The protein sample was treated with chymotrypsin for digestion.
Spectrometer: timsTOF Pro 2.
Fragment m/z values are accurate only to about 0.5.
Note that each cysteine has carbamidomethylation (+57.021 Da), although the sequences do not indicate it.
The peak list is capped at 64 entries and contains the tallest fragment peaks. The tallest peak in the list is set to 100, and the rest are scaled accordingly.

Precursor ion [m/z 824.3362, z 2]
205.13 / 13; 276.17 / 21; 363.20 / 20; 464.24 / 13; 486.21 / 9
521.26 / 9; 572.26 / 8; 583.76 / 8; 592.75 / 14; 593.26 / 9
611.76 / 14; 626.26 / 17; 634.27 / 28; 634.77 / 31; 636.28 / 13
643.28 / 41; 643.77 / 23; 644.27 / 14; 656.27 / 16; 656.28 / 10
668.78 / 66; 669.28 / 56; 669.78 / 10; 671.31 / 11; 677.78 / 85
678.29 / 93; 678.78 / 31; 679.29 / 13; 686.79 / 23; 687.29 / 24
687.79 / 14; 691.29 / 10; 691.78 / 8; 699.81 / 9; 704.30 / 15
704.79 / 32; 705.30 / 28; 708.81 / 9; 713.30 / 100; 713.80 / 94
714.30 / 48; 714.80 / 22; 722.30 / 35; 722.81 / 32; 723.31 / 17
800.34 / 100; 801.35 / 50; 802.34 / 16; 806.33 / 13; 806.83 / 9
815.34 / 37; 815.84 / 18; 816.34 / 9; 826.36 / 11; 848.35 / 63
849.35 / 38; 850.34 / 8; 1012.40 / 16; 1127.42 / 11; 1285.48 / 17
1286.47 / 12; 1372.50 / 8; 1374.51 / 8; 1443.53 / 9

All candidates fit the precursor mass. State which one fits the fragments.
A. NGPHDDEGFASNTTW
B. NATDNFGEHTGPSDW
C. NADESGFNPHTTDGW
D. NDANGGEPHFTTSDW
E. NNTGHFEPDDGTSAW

Option E. How many b and y ions does each candidate match? 10 for A, 6 for B, 5 for C, 3 for D and 18 for E.

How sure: 99%
Ion assignments:
205.13,y_1
276.17,y_2
363.20,y_3
464.24,y_4
521.26,y_5
583.76,b_11-H2O++
592.75,b_11++
636.28,y_6
643.28,b_12++ or a_6
671.31,b_6
686.79,b_13++
722.30,b_14++
800.34,b_7
801.35,b_7 isotope
815.34,prec-H2O++
848.35,y_8
849.35,y_8 isotope
1012.40,b_9
1127.42,b_10
1285.48,b_12
1286.47,b_12 isotope
1372.50,b_13
1443.53,b_14